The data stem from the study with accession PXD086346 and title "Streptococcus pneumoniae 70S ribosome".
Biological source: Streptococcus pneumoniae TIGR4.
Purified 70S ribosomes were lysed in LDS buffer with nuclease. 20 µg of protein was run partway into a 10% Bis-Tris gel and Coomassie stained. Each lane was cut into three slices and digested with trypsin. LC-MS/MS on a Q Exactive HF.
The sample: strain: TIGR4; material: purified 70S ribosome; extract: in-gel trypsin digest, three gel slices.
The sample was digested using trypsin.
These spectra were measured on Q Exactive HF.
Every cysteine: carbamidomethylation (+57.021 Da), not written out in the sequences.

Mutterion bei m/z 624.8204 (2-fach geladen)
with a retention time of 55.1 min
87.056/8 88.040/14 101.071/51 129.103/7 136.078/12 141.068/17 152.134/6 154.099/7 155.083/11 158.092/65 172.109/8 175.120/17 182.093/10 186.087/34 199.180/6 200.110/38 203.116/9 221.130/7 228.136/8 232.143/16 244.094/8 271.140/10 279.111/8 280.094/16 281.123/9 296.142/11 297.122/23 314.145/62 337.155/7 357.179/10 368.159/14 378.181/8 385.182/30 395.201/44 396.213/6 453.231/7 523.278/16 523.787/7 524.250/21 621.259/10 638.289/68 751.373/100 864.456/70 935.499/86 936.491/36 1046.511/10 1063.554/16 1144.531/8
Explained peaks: 751.373 is y6, 935.499 is y8, 864.456 is y7, 638.289 is y5, 158.092 is a2, 314.145 is b3, 101.071 is imm. Q, 395.201 is y3, 186.087 is b2, 385.182 is b4, 297.122 is b3-NH3, 524.250 is y4, 175.120 is y1, 523.278 is y9-H2O^2+, 232.143 is y2, 1063.554 is y9, 368.159 is b4-NH3, 136.078 is imm. Y, 621.259 is y5-NH3, 357.179 is int LNE, 271.140 is int AQA, 228.136 is int LN, 87.056 is a1, 244.094 is int NE, 378.181 is y3-NH3
Rank 1: NAQALLNEYGR
Confidence in the match: 0.99
Modified residues: none | Molecular formula: C53H85N17O18 | Calculated monoisotopic mass: 1247.6258 Da | Error: +0.3 ppm | Cleavages seen: 9 of 10 | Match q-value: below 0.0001 | From protein: Pyruvate kinase (pyk, A0A0H2UPJ3) | Residues: 362-372 | Protein's organism: Streptococcus pneumoniae | Neutral mass: 1247.626 Da